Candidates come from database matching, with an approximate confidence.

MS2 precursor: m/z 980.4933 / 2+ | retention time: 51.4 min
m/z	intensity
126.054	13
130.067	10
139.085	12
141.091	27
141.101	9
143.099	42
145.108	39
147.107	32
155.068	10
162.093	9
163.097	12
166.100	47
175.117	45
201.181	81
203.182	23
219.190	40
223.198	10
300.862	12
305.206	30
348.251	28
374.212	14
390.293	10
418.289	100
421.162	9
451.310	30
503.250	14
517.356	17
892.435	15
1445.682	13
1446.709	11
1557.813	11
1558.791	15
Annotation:
  175.117 y1
  305.206 intact tag
  374.212 y3
  390.293 a1
  418.289 b1
  503.250 y4
  517.356 b2
  892.435 y7
Rank 1: (itraq8)-LVQQQS(ph)FIEEAQR (0.99)
PTMs: an iTRAQ 8-plex tag on the N-terminus and phosphorylation on S6
Theoretical neutral mass: 1958.9770 Da
Precursor mass error: -2.5 ppm
Cleavages seen: 6 of 12
Protein match: Titin (sls, Q9I7U4)
Order not fixed by the main ion series: Q3-S6, F7-E9, A11-Q12

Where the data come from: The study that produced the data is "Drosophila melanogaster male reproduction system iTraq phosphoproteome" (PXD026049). The material is from Drosophila melanogaster. Male reproductive systems (testis, accessory gland, ejaculatory duct and bulb) dissected; proteins extracted, digested, iTRAQ-labelled, phosphopeptides enriched with TiO2; LC-MS/MS on Q Exactive HF. Sample conditions: material: male reproductive system (testis, accessory gland, ejaculatory duct, ejaculatory bulb); extract: TiO2 phosphopeptide enrichment; mixed conditions: Wolbachia wMel-infected and uninfected males, 3 replicates each. For digestion, trypsin was used. Acquisition: HCD on Q Exactive HF.